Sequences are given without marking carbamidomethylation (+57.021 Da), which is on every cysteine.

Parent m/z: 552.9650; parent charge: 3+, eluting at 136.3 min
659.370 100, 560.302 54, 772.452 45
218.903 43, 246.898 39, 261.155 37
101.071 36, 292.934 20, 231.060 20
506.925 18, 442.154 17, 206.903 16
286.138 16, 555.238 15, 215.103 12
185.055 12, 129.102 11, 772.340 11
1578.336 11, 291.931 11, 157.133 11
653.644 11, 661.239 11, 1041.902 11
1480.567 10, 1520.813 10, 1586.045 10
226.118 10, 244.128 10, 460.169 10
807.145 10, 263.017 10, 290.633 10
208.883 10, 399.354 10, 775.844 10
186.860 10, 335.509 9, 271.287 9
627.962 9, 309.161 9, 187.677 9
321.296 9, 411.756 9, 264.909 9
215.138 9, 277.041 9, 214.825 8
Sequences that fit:
* DDQTLAQLIVDALNK (secure, 99%)
Mods: none
Intensity explained: 47%
Bonds covered: 7 of 14
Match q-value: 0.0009
Source protein: non-specific serine/threonine protein kinase (bma-unc-22, A0A0K0JSP5)
Location: 987-1001
Organism: Brugia malayi
Precursor neutral mass: 1655.873 Da
Order taken from the database: Q3-T4, L5-Q7, D11-L13, N14-K15
Marked peaks: 659.370 -> y6+ | 560.302 -> y5+ | 772.452 -> y7+ | 261.155 -> y2+ | 101.071 -> imm. Q | 231.060 -> b2+ | 442.154 -> b4-H2O+ | 286.138 -> int. VDA | 555.238 -> b5-H2O+ | 129.102 -> y1-H2O+ | 772.340 -> b7+ | 244.128 -> y2-NH3+ | 460.169 -> b4+

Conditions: The sample analysed here came from Brugia malayi. Sample details: material: whole worms; time: adult female; treatment: PNGase F deglycosylation in 18O water; extract: total tryptic peptides (no enrichment). The enzyme used for digestion was trypsin. The spectra come from Q Exactive, and fragmentation was by HCD.